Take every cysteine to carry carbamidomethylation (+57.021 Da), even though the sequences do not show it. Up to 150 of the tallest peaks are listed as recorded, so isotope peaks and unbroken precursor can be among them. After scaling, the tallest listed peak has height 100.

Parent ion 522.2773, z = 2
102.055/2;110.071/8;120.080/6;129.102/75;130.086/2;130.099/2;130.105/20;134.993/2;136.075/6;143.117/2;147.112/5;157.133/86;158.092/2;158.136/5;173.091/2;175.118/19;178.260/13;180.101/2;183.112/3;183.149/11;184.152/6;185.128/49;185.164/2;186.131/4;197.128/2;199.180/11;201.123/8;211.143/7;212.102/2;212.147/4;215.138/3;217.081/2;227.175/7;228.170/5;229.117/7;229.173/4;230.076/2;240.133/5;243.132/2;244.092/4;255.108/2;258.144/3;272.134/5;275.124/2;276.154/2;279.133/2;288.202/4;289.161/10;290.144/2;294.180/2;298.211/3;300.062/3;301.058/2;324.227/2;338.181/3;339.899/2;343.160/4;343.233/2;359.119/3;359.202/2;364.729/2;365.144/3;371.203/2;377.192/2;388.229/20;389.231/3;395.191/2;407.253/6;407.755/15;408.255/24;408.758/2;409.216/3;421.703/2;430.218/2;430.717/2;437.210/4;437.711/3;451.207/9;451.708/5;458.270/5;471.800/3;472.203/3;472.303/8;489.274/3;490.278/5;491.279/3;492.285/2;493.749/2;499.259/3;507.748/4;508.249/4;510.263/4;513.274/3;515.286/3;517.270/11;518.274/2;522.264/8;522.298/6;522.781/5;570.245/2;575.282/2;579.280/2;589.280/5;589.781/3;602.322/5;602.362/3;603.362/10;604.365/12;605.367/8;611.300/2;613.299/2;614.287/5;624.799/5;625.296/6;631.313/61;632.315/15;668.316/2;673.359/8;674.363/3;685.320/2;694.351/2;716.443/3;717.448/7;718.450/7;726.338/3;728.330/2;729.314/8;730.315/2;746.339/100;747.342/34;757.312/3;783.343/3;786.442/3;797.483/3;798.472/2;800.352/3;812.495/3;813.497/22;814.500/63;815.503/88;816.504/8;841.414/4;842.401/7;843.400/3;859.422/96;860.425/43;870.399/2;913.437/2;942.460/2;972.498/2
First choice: ALLDNEVNR (secure, 99%)
Molecular formula: C43H74N14O16
Calculated mass: 1042.5407 Da
Cleavages seen: 8 of 8
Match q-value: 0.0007
Measured neutral mass: 1042.540 Da
Fragment assignments:
imm. E 102.055
a2 157.133
y1-NH3 158.092
a2 M+1 158.136
y1 175.118
b2 185.128
b2 M+1 186.131
internal-LL-CO 199.180
internal-LD-CO 201.123
internal-LL 227.175
internal-LD 229.117
internal-DN 230.076
internal-NE 244.092
y2-NH3 272.134
y2 289.161
b3 298.211
internal-LDN 343.160
internal-DNE 359.119
y3-NH3 371.203
y3 388.229
y3 M+1 389.231
y7-NH3++ 421.703
y7++ 430.218
y7++ M+1 430.717
internal-LDNE 472.203
y4-H2O 499.259
prec-H2O++ 513.274
y4 517.270
y4 M+1 518.274
y5-H2O 613.299
y5-NH3 614.287
y5 631.313
y5 M+1 632.315
y6-H2O 728.330
y6-NH3 729.314
y6-NH3 M+1 730.315
y6 746.339
y6 M+1 747.342
y7-H2O 841.414
y7-NH3 842.401
y7-NH3 M+1 843.400
y7 859.422
y7 M+1 860.425
y8 972.498
Likely co-fragmented peptide: RHEM[+15.9949]PPHIYAITDTAYR [z=4] - y2 338.181, y3 409.216, y4 510.263, b4 570.245, y6 726.338

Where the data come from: Digestion protease: trypsin. MS instrument: Orbitrap Fusion Lumos | fragmentation: HCD.